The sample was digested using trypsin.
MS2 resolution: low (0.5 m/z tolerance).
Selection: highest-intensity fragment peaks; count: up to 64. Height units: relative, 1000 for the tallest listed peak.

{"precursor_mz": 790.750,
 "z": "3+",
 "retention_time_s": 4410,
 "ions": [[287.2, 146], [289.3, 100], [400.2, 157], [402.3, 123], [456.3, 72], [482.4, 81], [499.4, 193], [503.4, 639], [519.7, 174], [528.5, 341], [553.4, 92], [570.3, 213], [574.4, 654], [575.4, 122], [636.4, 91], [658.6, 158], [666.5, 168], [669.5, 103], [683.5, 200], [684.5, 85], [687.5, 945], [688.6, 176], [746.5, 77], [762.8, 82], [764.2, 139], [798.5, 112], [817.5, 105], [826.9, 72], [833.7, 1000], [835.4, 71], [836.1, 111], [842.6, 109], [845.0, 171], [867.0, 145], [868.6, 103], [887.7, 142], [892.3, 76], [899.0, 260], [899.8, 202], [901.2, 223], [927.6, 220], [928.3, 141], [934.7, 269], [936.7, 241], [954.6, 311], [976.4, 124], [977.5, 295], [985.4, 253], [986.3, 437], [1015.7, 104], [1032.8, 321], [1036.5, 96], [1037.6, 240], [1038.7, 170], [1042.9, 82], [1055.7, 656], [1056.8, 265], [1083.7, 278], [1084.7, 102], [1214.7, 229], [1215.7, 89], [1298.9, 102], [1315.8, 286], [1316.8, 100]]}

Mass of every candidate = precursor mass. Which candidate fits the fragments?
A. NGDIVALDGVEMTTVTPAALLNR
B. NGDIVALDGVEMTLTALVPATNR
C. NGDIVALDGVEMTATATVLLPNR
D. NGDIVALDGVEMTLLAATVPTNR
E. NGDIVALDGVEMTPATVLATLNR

E (NGDIVALDGVEMTPATVLATLNR). Matched b and y ions: 18 for A, 17 for B, 17 for C, 18 for D and 22 for E.

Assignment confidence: near certain
Ion assignments: 287.2 [b3]; 289.3 [y2]; 402.3 [y3]; 499.4 [b5]; 503.4 [y4]; 528.5 [y10++]; 570.3 [b6]; 574.4 [y5]; 575.4 [y5 13C]; 658.6 [b13++]; 669.5 [y6-H2O]; 683.5 [b7]; 684.5 [b7 13C]; 687.5 [y6]; 688.6 [y6 13C]; 798.5 [b8]; 833.7 [b17-H2O++]; 835.4 [y16-H2O++]; 842.6 [b17++]; 887.7 [y8]; 892.3 [y17-H2O++]; 901.2 [y17++]; 934.7 [b19++]; 936.7 [y18++]; 954.6 [b10]; 985.4 [b20++]; 986.3 [y19++]; 1032.8 [b21-H2O++]; 1042.9 [y20++]; 1055.7 [y10]; 1056.8 [y10 13C]; 1083.7 [b11]; 1084.7 [b11 13C]; 1214.7 [b12]; 1215.7 [b12 13C]; 1315.8 [b13]; 1316.8 [b13 13C]